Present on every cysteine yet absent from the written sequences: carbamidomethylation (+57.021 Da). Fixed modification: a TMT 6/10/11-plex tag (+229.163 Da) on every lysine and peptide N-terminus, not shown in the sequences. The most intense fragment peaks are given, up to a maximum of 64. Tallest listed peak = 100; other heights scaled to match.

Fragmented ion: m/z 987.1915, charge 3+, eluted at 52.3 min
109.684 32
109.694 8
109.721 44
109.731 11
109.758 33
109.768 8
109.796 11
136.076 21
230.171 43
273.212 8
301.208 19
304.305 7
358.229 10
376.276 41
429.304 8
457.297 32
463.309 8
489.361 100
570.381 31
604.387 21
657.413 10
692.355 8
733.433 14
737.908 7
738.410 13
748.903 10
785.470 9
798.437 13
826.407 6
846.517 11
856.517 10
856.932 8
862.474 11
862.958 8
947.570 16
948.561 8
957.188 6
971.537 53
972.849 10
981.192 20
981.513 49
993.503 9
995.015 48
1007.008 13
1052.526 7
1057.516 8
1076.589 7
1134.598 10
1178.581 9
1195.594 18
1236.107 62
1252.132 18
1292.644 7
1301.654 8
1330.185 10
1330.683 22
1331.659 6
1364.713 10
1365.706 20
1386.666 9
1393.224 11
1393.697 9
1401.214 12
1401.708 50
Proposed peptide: AGVLSQADYLNLVQCETLEDLK and a sodium ion in place of a proton (+21.982 Da), position not fixed by the fragments
Confidence in the match: highly likely
Protein's organism: Rattus norvegicus
Assigned peaks:
Imm-Y: 136.076
whole tag: 230.171
a1: 273.212
b1: 301.208
b2: 358.229
y1: 376.276
a3: 429.304
b3: 457.297
y2: 489.361
b4: 570.381
y3: 604.387
b5: 657.413
y4: 733.433
b6: 785.470
y5: 846.517
b7: 856.517
y12^2: 856.932
y6: 947.570
b8: 971.537
precursor-18^3: 981.192
precursor-17^3: 981.513
y14^2: 995.015
y15^2: 1052.526
b9: 1134.598
y18^2: 1195.594
y19^2: 1252.132
y20^2: 1301.654
y21^2: 1330.185
y21^2 13C: 1330.683
y9: 1386.666

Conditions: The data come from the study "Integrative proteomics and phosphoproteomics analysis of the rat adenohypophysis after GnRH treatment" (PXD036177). This sample is of Rattus norvegicus origin. Protease used: trypsin. Measured on Q Exactive HF (HCD).